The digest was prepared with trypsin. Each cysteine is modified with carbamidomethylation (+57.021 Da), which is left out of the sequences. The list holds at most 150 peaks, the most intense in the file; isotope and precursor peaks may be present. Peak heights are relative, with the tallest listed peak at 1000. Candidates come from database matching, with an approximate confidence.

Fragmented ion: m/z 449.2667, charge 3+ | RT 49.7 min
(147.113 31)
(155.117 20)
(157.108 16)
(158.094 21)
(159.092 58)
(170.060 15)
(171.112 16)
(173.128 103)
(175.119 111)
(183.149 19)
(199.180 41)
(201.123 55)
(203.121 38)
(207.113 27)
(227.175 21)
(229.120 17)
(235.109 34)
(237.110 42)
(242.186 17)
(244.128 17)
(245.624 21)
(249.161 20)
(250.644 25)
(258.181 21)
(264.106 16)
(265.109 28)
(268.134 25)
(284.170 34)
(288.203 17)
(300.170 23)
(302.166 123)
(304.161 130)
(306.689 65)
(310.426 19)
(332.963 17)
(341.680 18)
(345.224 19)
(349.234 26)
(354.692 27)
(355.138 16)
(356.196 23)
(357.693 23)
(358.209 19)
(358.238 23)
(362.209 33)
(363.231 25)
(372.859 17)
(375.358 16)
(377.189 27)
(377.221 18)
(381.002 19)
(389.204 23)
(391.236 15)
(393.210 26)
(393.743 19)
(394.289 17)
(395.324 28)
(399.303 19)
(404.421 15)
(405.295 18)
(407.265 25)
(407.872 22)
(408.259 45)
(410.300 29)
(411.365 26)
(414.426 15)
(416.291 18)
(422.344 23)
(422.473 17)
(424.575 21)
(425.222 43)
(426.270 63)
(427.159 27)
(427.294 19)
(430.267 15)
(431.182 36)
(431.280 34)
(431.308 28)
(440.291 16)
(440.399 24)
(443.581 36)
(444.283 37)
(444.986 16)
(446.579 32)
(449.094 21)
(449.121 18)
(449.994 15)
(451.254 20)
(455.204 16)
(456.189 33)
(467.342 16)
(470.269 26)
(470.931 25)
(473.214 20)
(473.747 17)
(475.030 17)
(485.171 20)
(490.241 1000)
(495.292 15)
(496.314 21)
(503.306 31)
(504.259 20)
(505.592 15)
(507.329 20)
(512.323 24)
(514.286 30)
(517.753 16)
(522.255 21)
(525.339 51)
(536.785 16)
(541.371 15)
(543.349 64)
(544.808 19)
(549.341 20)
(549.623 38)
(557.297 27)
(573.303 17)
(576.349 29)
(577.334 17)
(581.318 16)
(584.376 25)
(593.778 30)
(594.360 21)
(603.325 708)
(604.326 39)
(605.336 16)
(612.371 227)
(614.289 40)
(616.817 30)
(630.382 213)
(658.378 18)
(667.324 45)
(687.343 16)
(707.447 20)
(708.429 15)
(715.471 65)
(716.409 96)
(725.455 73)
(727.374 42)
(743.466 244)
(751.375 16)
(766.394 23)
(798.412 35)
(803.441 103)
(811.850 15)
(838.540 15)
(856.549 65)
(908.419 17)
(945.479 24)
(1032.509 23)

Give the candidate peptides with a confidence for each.
KLTTVSILWER 0.99

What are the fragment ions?
157.11 y1-18
158.09 y1-17
159.09 imm(W)
173.13 int. TV-28
175.12 y1
199.18 int. IL-28
201.12 int. TV
227.18 int. IL
237.11 y3-17(2+)
242.19 b2
245.62 y3(2+)
300.17 int. LW
302.17 y4(2+)
304.16 y2
306.69 b6-18(2+)
363.23 b7-18(2+)
389.20 int. TTVS
426.27 b4-18
444.28 b4
473.21 y3-17
490.24 y3
525.34 b5-18
543.35 b5
577.33 b10-18(2+)
603.33 y4
604.33 y4 13C
612.37 b6-18
630.38 b6
715.47 a7
716.41 y5
725.46 b7-18
743.47 b7
803.44 y6
838.54 b8-18
856.55 b8

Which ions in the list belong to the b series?
b2, b4, b5, b6, b7 and b8.